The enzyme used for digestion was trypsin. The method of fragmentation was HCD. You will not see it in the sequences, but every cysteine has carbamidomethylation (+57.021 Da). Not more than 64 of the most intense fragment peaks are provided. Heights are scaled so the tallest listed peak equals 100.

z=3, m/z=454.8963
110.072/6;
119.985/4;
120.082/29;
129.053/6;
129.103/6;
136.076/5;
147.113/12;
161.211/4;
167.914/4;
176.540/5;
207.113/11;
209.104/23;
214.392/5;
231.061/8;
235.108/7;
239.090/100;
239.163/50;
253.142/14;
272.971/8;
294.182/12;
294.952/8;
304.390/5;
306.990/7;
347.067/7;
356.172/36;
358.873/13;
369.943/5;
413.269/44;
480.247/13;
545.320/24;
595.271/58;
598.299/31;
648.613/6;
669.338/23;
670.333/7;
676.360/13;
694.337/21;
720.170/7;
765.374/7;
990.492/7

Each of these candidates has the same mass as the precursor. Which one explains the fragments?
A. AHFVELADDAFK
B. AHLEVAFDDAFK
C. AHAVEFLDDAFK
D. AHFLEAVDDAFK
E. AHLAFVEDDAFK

Candidate D.

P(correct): 99%
Explained peaks: 110.07 H immonium, 120.08 F immonium, 129.10 y1-H2O, 147.11 y1, 209.10 b2, 231.06 int(DD), 294.18 y2, 356.17 b3, 480.25 y4, 595.27 y5, 598.30 b5, 669.34 b6, 694.34 y6, 765.37 y7